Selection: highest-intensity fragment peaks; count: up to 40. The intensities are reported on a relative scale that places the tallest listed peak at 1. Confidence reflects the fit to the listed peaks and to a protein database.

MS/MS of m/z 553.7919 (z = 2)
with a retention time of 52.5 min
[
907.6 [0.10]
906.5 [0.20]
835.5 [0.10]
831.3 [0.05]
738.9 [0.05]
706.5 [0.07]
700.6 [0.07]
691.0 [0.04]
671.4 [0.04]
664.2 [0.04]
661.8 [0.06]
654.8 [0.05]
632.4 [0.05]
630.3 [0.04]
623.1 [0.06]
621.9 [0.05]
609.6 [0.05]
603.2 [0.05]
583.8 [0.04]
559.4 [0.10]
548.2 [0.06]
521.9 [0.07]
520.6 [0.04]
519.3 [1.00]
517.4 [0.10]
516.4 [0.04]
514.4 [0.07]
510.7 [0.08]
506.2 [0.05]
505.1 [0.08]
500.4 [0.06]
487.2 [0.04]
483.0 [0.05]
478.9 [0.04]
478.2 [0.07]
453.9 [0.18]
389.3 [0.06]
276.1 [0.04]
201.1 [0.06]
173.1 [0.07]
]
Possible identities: {"SLAEM[Oxidation]GLIEK": "near certain"}
PTMs: oxidation on M5
Chemical formula: C47H83N11O17S
Calculated mass: 1105.5689 Da
Share of listed intensity explained: 27%
Cleavages seen: 6 of 9
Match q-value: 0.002
Stretches of unproven order: S1-L2, G6-L7, E9-K10
Peak assignments: 201.1: b_2 | 276.1: y_2 | 389.3: y_3 | 453.9: y_8 2+ | 548.2: b_5 | 559.4: y_5 | 706.5: y_6 | 835.5: y_7 | 906.5: y_8 | 907.6: y_8 13C

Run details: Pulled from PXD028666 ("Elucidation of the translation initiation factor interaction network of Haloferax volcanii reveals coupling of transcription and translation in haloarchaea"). Species sampled: Haloferax volcanii. Digestion of the proteins employed trypsin. Fragmentation by CID; spectra measured on LTQ Orbitrap Velos. Fragment m/z values are accurate only to about 0.5.